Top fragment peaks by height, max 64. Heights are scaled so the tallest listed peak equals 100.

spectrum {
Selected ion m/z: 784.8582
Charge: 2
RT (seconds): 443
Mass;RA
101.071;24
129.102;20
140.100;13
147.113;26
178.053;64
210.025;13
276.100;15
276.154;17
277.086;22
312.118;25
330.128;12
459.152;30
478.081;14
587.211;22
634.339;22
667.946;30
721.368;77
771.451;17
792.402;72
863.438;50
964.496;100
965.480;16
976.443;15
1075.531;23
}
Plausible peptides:
1. EAEM[Oxidation]QTAASSSALEK (0.99)
Elemental formula: C62H105N17O28S; Bonds covered: 8 of 14
Explained peaks:
147.113  y1
276.154  y2
634.339  y6
721.368  y7
792.402  y8
863.438  y9
964.496  y10
330.128  b3
129.102  y1-18
1075.531  y11-17
312.118  b3-18
459.152  b4-18
587.211  b5-18
276.100  internal M[Oxidation]Q
277.086  internal EM[Oxidation]
101.071  Q immonium

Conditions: The study covers Dictyostelium discoideum and Salmonella enterica subsp. enterica serovar Typhimurium str. 14028S. Sample conditions: fraction: gel slice 6. The protease used was trypsin. MS/MS on Q Exactive, fragmentation by HCD.